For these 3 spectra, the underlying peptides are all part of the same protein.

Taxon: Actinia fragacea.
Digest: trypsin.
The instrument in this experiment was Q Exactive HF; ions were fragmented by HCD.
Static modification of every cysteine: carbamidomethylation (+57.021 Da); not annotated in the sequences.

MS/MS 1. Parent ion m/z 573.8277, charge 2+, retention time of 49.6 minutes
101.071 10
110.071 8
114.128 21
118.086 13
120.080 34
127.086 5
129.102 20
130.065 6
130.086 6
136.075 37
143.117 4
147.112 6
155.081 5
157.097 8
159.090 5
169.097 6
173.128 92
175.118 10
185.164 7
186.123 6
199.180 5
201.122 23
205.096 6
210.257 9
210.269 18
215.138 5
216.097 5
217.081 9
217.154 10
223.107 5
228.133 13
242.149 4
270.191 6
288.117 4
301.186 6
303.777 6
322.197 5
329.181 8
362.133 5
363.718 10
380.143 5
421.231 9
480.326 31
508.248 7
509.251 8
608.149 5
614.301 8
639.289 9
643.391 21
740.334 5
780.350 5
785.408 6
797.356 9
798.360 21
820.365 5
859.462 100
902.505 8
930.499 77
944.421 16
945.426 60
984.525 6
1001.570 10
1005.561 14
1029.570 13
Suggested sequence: RLPIYTDAVV (prob. 0.99)
Peak assignments:
118.09 → y1
136.08 → imm. Y
217.15 → y2
270.19 → b2
288.12 → internal TDA
322.20 → b5++
362.13 → internal YTD-H2O
363.72 → b6-H2O++
380.14 → internal YTD
421.23 → b7-H2O++
480.33 → b4
643.39 → b5
859.46 → b7
902.51 → a8
930.50 → b8
1001.57 → a9
1029.57 → b9

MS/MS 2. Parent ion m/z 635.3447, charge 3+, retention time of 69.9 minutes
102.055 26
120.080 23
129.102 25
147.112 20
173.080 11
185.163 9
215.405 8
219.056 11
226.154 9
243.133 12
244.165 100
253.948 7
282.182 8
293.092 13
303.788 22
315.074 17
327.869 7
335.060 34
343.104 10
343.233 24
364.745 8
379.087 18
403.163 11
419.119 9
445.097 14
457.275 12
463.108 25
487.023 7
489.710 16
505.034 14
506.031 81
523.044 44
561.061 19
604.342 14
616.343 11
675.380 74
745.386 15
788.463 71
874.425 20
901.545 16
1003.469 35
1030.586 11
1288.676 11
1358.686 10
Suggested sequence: KGTGIFAILEEECIVPK (prob. 0.99)
Peak assignments:
102.06 → imm. E
120.08 → imm. F
129.10 → y1-H2O
147.11 → y1
226.15 → y2-H2O
243.13 → internal LE
244.17 → y2
343.23 → y3
403.16 → internal ECI
419.12 → internal EEC
457.28 → b5
604.34 → b6
616.34 → y5
675.38 → b7
745.39 → y6
788.46 → b8
874.43 → y7
901.55 → b9
1003.47 → y8
1030.59 → b10
1288.68 → b12

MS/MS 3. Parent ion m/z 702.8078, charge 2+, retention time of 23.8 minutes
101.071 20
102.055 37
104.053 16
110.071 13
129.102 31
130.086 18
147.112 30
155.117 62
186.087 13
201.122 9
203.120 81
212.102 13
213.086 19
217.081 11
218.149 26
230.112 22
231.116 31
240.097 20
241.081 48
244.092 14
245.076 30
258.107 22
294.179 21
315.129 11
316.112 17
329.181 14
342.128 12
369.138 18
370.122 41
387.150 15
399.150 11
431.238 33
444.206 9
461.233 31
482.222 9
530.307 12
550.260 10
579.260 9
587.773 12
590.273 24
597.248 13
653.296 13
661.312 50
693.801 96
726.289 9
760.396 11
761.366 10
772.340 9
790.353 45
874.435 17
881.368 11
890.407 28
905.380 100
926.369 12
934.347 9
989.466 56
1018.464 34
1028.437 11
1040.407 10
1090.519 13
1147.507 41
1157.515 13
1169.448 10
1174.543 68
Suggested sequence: QEELDEAENEAK (prob. 0.99)
Peak assignments:
101.07 → a1
102.06 → imm. E
129.10 → y1-H2O
130.09 → y1-NH3
147.11 → y1
201.12 → y2-NH3
217.08 → internal DE-CO
218.15 → y2
230.11 → a2
240.10 → b2-H2O
241.08 → b2-NH3
244.09 → internal EN
245.08 → internal DE
258.11 → b2
315.13 → internal AEN
316.11 → internal DEA
329.18 → y3-H2O
369.14 → b3-H2O
370.12 → b3-NH3
387.15 → b3
444.21 → y4-NH3
461.23 → y4
482.22 → b4-H2O
590.27 → y5
597.25 → b5-H2O
661.31 → y6
693.80 → parent-H2O++
726.29 → b6-H2O
772.34 → y7-H2O
790.35 → y7
905.38 → y8
926.37 → b8-H2O
1018.46 → y9
1040.41 → b9-H2O
1147.51 → y10
1169.45 → b10-H2O

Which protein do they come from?
Myosin heavy chain, striated muscle-like isoform X1 (LOC116299520, A0A6P8IE54, Actinia tenebrosa).